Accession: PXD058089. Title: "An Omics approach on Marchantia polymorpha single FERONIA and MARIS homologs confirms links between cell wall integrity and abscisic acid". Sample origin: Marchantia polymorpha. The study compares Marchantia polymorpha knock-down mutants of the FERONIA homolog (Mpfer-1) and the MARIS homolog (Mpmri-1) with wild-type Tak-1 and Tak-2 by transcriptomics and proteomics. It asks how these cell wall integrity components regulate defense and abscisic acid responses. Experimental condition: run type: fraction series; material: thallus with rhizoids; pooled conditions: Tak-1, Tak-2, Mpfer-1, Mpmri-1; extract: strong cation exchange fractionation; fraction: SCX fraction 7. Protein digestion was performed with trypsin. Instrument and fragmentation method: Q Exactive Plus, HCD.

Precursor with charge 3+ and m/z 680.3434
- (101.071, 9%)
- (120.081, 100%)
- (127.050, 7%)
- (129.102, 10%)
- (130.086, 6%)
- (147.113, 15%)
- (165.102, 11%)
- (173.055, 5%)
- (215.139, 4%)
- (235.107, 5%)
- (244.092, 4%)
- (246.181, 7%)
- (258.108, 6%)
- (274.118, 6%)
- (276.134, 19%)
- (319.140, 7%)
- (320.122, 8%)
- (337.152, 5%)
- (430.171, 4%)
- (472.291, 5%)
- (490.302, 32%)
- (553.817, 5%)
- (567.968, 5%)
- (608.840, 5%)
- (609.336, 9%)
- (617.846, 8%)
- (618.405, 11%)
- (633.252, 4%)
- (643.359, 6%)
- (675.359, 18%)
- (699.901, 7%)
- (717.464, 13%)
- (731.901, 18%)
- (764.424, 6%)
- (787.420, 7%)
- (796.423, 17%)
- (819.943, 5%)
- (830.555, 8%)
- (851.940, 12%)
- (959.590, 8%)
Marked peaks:
  147.113 y1
  246.181 y2
  490.302 y4
  717.464 y6
  830.555 y7
  959.590 y8
  553.817 y9^2
  617.846 y10^2
  675.359 y11^2
  731.901 y12^2
  796.423 y13^2
  173.055 b2
  320.122 b3
  129.102 y1-18
  130.086 y1-17
  472.291 y4-18
  608.840 y10-18^2
  609.336 y10-17^2
  643.359 y11-64^2
  699.901 y12-64^2
  764.424 y13-64^2
  787.420 y13-18^2
  851.940 y14-17^2
  430.171 b4-18
  244.092 internal-DQ
  258.108 internal-QE
  276.134 internal-FQ
  101.071 Q immonium
  120.081 F immonium
Best match: GDFQELDQM[+15.9949]EIVKPFVK
Est. probability: 0.99
PTMs: oxidation on M9
Calculated monoisotopic mass: 2038.0081 Da
Mass error: +0.1 ppm
Cleavages seen: 13 of 16
Source protein: 2-hydroxyacyl-CoA lyase (AXG93_3114s1020, A0A176W849)
Organism: Marchantia polymorpha
Observed mass: 2038.008 Da